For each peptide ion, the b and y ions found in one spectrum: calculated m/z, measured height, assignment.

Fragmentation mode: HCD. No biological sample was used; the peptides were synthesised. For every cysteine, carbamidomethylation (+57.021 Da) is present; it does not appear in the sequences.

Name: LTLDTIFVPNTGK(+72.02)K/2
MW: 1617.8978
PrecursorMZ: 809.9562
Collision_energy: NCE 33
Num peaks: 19
147.113 4 y1
215.139 17 b2
328.223 2 b3
347.229 5 y2
404.250 10 y3
443.250 6 b4
505.298 8 y4
544.298 5 b5
619.341 4 y5
646.348 1 y11++
657.382 1 b6
716.394 100 y6
804.450 5 b7
815.462 21 y7
962.531 40 y8
1075.615 10 y9
1176.662 8 y10
1291.689 8 y11
1404.773 3 y12

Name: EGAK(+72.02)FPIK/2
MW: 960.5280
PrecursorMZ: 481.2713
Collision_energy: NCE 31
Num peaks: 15
147.113 87 y1
187.071 8 b2
260.197 18 y2
352.721 8 y5++
357.250 100 y3
388.239 6 y6++
416.750 2 y7++
458.225 2 b4
504.318 88 y4
605.293 2 b5
702.346 1 b6
704.434 27 y5
775.471 10 y6
815.430 1 b7
832.493 8 y7

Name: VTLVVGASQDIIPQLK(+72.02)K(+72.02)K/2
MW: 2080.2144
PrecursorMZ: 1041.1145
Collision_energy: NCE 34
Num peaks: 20
147.113 5 y1
201.123 9 b2
314.207 21 b3
347.229 10 y2
413.276 17 b4
512.344 3 b5
547.345 14 y3
640.403 2 b7
660.429 10 y4
788.488 2 y5
885.540 100 y6
970.520 2 b10
998.624 13 y7
1111.708 5 y8
1226.735 7 y9
1354.794 3 y10
1441.826 9 y11
1512.863 4 y12
1569.885 15 y13
1668.953 6 y14

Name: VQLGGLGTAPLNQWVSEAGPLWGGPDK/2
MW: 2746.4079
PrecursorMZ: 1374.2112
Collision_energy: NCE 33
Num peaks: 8
147.113 31 y1
228.134 90 b2
473.235 81 y5
659.315 56 y6
813.899 43 y15++
926.473 100 y9
997.510 65 y10
1213.585 62 y12

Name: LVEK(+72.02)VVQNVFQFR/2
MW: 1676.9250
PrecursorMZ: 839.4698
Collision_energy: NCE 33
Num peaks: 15
175.119 42 y1
213.160 20 b2
322.187 14 y2
342.202 8 b3
450.246 7 y3
542.318 21 b4
597.314 25 y4
641.387 8 b5
696.383 9 y5
810.426 28 y6
938.484 49 y7
1037.553 100 y8
1136.621 54 y9
1336.737 20 y10
1465.780 20 y11

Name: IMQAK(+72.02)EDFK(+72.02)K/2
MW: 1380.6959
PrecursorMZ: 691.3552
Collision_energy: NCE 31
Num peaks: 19
147.113 80 y1
245.132 53 b2
347.229 57 y2
373.190 53 b3
444.228 16 b4
469.745 6 y6++
494.297 33 y3
505.264 23 y7++
569.293 19 y8++
609.324 47 y4
634.813 9 y9++
644.344 10 b5
738.367 46 y5
888.413 2 b7
938.483 71 y6
1009.520 100 y7
1035.482 5 b8
1137.579 51 y8
1268.619 14 y9

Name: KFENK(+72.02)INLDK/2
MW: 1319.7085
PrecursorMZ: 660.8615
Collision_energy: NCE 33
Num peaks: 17
147.113 74 y1
262.140 68 y2
276.171 16 b2
360.190 12 b5++
375.224 16 y3
405.213 61 b3
489.267 55 y4
519.256 12 b4
602.351 29 y5
719.372 24 b5
802.467 18 y6
832.456 25 b6
946.499 21 b7
1045.552 100 y8
1059.583 12 b8
1174.610 24 b9
1192.621 85 y9

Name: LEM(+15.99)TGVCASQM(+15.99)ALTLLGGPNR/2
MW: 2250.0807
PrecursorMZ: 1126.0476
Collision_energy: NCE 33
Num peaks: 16
175.119 25 y1
243.134 20 b2
386.215 15 y3
390.169 15 b3
443.236 23 y4
500.258 100 y5
548.238 9 b5
613.342 59 y6
726.426 33 y7
827.473 56 y8
940.557 23 y9
1011.595 38 y10
1158.630 10 y11
1286.688 15 y12
1373.721 22 y13
1444.758 17 y14

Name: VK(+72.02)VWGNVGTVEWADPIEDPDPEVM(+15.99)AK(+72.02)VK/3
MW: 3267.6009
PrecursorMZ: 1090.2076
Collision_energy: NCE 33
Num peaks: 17
147.113 47 y1
300.192 65 b2
399.260 33 b3
495.270 33 y8++
601.310 23 y10++
642.361 15 b5
664.370 22 y5
756.404 23 b6
763.438 35 y6
828.413 16 y14++
855.472 35 b7
989.534 100 y8
1013.541 24 b9
1112.610 18 b10
1201.613 91 y10
1316.640 44 y11
1655.820 27 y14

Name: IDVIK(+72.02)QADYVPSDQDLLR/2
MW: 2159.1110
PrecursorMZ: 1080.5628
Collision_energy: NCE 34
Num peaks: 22
175.119 15 y1
229.118 14 b2
288.203 4 y2
328.187 35 b3
401.287 14 y3
441.271 6 b4
516.314 2 y4
641.387 5 b5
644.373 24 y5
759.400 1 y6
769.445 3 b6
840.483 2 b7
846.432 3 y7
943.484 100 y8
955.509 2 b8
1042.553 21 y9
1118.573 1 b9
1205.616 25 y10
1320.643 22 y11
1391.680 28 y12
1519.739 17 y13
1719.855 8 y14

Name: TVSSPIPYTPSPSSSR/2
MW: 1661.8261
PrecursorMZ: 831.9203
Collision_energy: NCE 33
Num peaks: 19
175.119 3 y1
201.123 15 b2
288.155 3 b3
349.183 1 y3
375.187 2 b4
436.215 3 y4
472.240 3 b5
533.268 4 y5
539.762 8 y10++
585.324 2 b6
620.300 1 y6
717.353 24 y7
818.400 9 y8
981.464 5 y9
1078.516 100 y10
1191.600 4 y11
1288.653 24 y12
1375.685 3 y13
1462.717 9 y14

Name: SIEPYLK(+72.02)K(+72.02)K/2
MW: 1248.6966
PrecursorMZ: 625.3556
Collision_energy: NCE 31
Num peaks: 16
147.113 29 y1
201.123 100 b2
330.166 16 b3
330.718 3 y4++
347.229 31 y2
412.250 11 y5++
460.776 65 y6++
547.345 39 y3
590.282 5 b5
660.429 31 y4
703.366 3 b6
823.492 16 y5
903.482 1 b7
920.545 100 y6
1049.588 22 y7
1162.672 1 y8